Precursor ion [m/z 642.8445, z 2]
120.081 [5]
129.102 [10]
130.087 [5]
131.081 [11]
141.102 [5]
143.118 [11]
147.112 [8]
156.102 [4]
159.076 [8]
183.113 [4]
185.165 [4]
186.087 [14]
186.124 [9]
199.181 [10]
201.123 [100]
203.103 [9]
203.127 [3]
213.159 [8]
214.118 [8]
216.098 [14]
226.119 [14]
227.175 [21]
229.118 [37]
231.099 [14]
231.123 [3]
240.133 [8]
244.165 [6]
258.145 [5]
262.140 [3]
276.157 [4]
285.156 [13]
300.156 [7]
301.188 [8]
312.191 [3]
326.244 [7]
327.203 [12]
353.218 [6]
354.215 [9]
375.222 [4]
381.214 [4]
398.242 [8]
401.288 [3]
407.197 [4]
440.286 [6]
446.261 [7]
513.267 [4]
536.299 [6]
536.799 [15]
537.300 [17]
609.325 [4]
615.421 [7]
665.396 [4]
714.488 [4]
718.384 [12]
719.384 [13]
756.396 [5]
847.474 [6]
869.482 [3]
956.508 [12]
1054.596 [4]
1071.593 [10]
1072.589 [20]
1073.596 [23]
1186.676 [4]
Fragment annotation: immonium F at 120.08, y1-H2O at 129.10, y1-NH3 at 130.09, a2 at 131.08, y1 at 147.11, b2 at 159.08, b3 at 216.10, y2 at 262.14, y3 at 375.22, y4 at 446.26, y5 at 609.33, y6 at 756.40, y7 at 869.48, y8 at 956.51
Suggested sequence: SAGISLFYAIDK
Certainty: very likely
Mods: none | Monoisotopic mass: 1283.6762 Da | Mass error: -1.3 ppm | Matched intensity: 16% | Backbone bonds with an ion: 10 of 11 | From protein: Elongation factor 2 (H312_02739, A0A059EXU3) | Protein positions: 71-82 | Species: Anncaliia algerae | Neutral mass: 1283.674 Da
Likely co-fragmented peptide: DLANVILIPQKPTIMEK, 3+, precursor 641.71. Ions: b2 at 229.12, y2 at 276.16, b3 at 300.16, y3 at 407.20, b5 at 513.27, y6 at 718.38, y9 at 1071.59

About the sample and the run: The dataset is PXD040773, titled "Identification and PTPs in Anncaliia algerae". This sample is of Anncaliia algerae origin. The study sought new polar tube proteins of the microsporidian Anncaliia algerae. Polar tubes were purified from germinated spores, and their proteins were extracted in three ways (total extract, SDS extract, and sequential SDS then DTT extract) and identified by LC-MS/MS. Conditions of this sample: material: purified polar tubes from germinated spores; extract: sequential extract: 2.5% SDS, then 2.5% SDS with 100 mM DTT. Protein digestion was performed with trypsin. Precursors were fragmented using HCD; instrument: Q Exactive HF.